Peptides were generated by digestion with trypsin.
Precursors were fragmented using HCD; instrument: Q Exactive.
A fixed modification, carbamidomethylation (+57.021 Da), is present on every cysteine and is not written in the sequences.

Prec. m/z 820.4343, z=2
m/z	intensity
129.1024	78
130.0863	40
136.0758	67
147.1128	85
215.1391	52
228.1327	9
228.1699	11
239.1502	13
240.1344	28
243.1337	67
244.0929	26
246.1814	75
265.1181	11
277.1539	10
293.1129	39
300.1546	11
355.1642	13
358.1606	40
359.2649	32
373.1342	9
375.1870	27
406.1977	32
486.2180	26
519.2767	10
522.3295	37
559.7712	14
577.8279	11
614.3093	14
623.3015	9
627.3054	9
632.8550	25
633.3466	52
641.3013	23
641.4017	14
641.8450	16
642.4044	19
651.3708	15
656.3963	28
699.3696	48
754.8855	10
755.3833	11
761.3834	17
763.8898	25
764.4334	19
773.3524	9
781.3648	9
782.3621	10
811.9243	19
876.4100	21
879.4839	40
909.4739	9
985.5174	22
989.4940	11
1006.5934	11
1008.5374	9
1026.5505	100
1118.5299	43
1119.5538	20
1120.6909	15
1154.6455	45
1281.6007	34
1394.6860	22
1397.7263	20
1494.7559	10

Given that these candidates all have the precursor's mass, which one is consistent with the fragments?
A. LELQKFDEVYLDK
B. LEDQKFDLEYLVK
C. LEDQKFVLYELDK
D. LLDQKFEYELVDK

B, namely LEDQKFDLEYLVK. Matched b and y ions per candidate: 5 for A, 24 for B, 14 for C and 3 for D.

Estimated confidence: 99%
Fragment matches: 147.11 = y1; 246.18 = y2; 359.26 = y3; 522.33 = y4; 651.37 = y5; 879.48 = y7; 1026.55 = y8; 1154.65 = y9; 577.83 = y9(2+); 1397.73 = y11; 699.37 = y11(2+); 763.89 = y12(2+); 243.13 = b2; 358.16 = b3; 486.22 = b4; 614.31 = b5; 761.38 = b6; 876.41 = b7; 989.49 = b8; 1118.53 = b9; 559.77 = b9(2+); 1281.60 = b10; 641.30 = b10(2+); 1394.69 = b11; 129.10 = y1-H2O; 130.09 = y1-NH3; 228.17 = y2-H2O; 1008.54 = y8-H2O; 632.86 = y10-H2O(2+); 633.35 = y10-NH3(2+); 754.89 = y12-H2O(2+); 755.38 = y12-NH3(2+); 215.14 = a2; 811.92 = parent-NH3(2+); 244.09 = internal-DQ; 265.12 = internal-EY-CO; 277.15 = internal-YL; 293.11 = internal-EY; 373.13 = internal-EDQ; 406.20 = internal-LEY; 136.08 = imm(Y)